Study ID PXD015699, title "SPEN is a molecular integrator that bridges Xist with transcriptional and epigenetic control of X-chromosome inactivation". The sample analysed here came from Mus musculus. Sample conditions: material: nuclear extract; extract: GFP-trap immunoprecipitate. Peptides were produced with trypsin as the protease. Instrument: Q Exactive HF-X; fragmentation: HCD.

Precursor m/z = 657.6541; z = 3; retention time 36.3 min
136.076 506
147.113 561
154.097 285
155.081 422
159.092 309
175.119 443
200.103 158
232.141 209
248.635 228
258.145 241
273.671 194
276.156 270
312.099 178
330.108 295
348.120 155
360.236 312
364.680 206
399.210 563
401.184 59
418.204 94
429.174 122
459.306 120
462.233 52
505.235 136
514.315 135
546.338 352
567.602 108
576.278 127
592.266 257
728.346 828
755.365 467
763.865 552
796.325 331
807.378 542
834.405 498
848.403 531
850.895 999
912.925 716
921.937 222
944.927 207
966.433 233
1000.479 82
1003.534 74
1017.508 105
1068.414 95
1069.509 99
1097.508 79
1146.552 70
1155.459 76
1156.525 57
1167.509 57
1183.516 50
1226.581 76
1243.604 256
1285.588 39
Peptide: RNQPMTPEAVRDNWEK 0.99
Modified residues: none
Formula: C83H131N27O27S
Theoretical neutral mass: 1969.9428 Da
Explained intensity: 40%
Cleavages seen: 10 of 15
Source protein: Peroxisomal multifunctional enzyme type 2 (Hsd17b4, P51660)
Position in protein: 260-275
Taxon: Mus musculus
Peak labels: 147.113 y1; 276.156 y2; 462.233 y3; 576.278 y4; 1017.508 y8; 1146.552 y9; 1243.604 y10; 567.602 y14+++; 399.210 b3; 248.635 b4++; 728.346 b6; 364.680 b6++; 755.365 b13++; 848.403 b14++; 912.925 b15++; 258.145 y2-H2O; 1000.479 y8-NH3; 1226.581 y10-NH3; 159.092 imm(W)